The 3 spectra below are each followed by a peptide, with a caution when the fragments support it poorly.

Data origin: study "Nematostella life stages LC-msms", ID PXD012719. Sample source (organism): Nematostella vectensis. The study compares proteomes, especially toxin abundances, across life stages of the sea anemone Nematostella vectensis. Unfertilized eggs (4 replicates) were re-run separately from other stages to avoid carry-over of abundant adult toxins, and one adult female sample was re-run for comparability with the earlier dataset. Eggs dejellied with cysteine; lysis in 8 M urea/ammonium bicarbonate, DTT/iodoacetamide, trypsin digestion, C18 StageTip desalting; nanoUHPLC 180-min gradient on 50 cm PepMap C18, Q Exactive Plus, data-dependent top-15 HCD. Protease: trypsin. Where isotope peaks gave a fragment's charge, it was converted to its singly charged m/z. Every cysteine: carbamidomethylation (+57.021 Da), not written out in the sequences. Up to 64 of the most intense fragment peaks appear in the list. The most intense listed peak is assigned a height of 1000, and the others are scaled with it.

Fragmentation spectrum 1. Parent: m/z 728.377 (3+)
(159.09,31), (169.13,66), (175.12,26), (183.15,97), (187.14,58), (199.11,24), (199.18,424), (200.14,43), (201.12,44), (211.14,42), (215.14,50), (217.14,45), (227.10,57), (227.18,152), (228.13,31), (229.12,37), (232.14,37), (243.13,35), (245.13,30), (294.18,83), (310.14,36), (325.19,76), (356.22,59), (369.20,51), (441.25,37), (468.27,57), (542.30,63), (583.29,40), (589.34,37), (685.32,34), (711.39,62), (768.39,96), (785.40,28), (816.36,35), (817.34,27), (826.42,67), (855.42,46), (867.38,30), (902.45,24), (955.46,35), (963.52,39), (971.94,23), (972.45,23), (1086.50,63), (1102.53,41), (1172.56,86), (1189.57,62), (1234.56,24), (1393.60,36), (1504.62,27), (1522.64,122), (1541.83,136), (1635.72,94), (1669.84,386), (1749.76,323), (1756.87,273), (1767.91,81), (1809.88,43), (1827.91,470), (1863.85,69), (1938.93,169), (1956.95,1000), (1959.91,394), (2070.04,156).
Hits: {"IIEASPMRLPGYSPETFFK": "high, 99%"}
Modifications: none; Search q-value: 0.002
Peak identities:
m/z 294.18: y2
m/z 441.25: y3
m/z 542.30: y4
m/z 768.39: y6
m/z 855.42: y7
m/z 1172.56: y10
m/z 1669.84: y14
m/z 1756.87: y15
m/z 1827.91: y16
m/z 1956.95: y17
m/z 2070.04: y18
m/z 227.18: b2
m/z 356.22: b3
m/z 826.42: y14-H2O++
m/z 1809.88: y16-H2O
m/z 1938.93: y17-H2O
m/z 199.18: a2
m/z 183.15: internal-LP-CO
m/z 199.11: internal-PE-CO
m/z 211.14: internal-LP
m/z 215.14: internal-IE-CO
m/z 227.10: internal-PE
m/z 243.13: internal-IE

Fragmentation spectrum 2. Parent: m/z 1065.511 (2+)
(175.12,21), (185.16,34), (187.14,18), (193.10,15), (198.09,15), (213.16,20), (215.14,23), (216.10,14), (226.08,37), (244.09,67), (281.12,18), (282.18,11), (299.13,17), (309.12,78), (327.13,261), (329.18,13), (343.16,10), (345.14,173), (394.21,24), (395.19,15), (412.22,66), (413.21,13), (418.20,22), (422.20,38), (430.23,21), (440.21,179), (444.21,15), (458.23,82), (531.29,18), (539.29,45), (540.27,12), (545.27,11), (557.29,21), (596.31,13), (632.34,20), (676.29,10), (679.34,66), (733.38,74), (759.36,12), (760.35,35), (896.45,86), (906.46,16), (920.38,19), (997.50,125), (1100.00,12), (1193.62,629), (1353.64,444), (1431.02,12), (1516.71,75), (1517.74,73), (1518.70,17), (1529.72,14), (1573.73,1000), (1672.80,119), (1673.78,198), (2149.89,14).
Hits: {"ENTLVGYCPVTYTTLNER": "high, 99%"}
Modifications: only the fixed ones; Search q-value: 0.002
Peak identities:
m/z 175.12: y1
m/z 418.20: y3
m/z 531.29: y4
m/z 632.34: y5
m/z 733.38: y6
m/z 896.45: y7
m/z 997.50: y8
m/z 1193.62: y10
m/z 1353.64: y11
m/z 1516.71: y12
m/z 1573.73: y13
m/z 1672.80: y14
m/z 244.09: b2
m/z 345.14: b3
m/z 458.23: b4
m/z 557.29: b5
m/z 226.08: b2-H2O
m/z 327.13: b3-H2O
m/z 440.21: b4-H2O
m/z 539.29: b5-H2O
m/z 540.27: b5-NH3
m/z 596.31: b6-H2O
m/z 760.35: b7-NH3
m/z 920.38: b8-NH3
m/z 216.10: a2
m/z 430.23: a4
m/z 185.16: internal-LV-CO
m/z 187.14: internal-TL-CO
m/z 213.16: internal-LV
m/z 215.14: internal-TL

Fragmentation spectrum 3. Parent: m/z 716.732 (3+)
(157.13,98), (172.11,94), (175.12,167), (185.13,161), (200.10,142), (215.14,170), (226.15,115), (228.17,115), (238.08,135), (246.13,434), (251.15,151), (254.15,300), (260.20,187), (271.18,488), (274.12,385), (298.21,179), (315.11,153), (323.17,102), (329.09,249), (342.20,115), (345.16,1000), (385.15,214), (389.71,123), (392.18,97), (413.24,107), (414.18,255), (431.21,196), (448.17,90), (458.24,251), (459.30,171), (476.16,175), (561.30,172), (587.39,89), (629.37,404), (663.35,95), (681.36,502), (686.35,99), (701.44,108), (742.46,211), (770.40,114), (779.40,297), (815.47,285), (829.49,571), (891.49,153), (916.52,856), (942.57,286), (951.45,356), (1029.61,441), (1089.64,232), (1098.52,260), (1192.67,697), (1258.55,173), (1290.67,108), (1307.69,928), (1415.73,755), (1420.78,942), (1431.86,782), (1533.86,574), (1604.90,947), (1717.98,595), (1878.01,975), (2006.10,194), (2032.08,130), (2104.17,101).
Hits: {"VK(+43.01)CLALLDYLTNNKAQLK": "medium, 75%", "(+43.01)-VKCLALLDYLTNNKAQLK": "very low, 10%"}
Peak identities under the best match:
m/z 260.20: y2
m/z 587.39: y5
m/z 815.47: y7
m/z 916.52: y8
m/z 1029.61: y9
m/z 1192.67: y10
m/z 1307.69: y11
m/z 1420.78: y12
m/z 1533.86: y13
m/z 1604.90: y14
m/z 1717.98: y15
m/z 1878.01: y16
m/z 271.18: b2
m/z 431.21: b3
m/z 1290.67: y11-NH3
m/z 2032.08: y17-NH3
m/z 254.15: b2-NH3
m/z 414.18: b3-NH3
m/z 157.13: internal-LA-CO
m/z 172.11: internal-AQ-CO
m/z 185.13: internal-LA
m/z 200.10: internal-AQ
m/z 215.14: internal-LT
m/z 246.13: internal-CL-CO
m/z 274.12: internal-CL
m/z 298.21: internal-LAL
m/z 342.20: internal-LLD
m/z 345.16: internal-CLA
m/z 392.18: internal-LDY
m/z 413.24: internal-ALLD
m/z 458.24: internal-CLAL